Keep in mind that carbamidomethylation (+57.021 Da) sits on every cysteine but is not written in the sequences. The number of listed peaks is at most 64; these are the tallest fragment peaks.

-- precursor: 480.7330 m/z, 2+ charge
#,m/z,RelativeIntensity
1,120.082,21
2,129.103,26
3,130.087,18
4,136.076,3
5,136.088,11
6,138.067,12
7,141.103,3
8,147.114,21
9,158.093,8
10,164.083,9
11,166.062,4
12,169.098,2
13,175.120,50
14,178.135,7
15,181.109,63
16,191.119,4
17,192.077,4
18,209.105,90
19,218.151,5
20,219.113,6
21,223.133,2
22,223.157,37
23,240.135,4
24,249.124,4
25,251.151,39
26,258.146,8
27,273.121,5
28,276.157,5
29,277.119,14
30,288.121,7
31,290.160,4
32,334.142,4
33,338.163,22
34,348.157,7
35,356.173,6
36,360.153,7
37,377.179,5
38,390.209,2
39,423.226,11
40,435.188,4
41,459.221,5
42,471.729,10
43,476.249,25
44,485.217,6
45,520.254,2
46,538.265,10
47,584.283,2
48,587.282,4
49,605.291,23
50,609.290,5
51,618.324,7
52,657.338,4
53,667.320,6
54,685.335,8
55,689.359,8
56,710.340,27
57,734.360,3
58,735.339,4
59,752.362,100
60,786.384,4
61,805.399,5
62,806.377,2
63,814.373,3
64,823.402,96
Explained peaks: 120.082 is F immonium; 158.093 is y1-NH3; 175.120 is y1; 181.109 is a2; 191.119 is int(AF-CO); 209.105 is b2; 219.113 is int(AF); 249.124 is int(FE-CO); 273.121 is y2-NH3; 277.119 is int(FE); 338.163 is b3-H2O; 348.157 is int(AFE); 356.173 is b3; 360.153 is y3-NH3; 377.179 is y3; 459.221 is y4-NH3; 471.729 is p-H2O++; 476.249 is y4; 485.217 is b4; 584.283 is b5; 587.282 is y5-H2O; 605.291 is y5; 734.360 is y6-H2O; 735.339 is y6-NH3; 752.362 is y6; 805.399 is y7-H2O; 806.377 is y7-NH3; 823.402 is y7
Shortlist:
  HAFEVSDR, almost certain
Molecular formula: C41H61N13O14
Monoisotopic mass: 959.4461 Da
Error: +5.6 ppm
Explained intensity: 64%
Bonds covered: 6 of 7
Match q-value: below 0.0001
Neutral mass: 959.451 Da

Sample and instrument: The sample was obtained from Arabidopsis thaliana. Recorded for this sample: strain: Col-0; genotype: wild type; material: seedlings (cotyledons); treatment: lincomycin; time: 6 days after sowing; extract: soluble protein fraction. Protease: trypsin. The spectra were recorded on Q Exactive.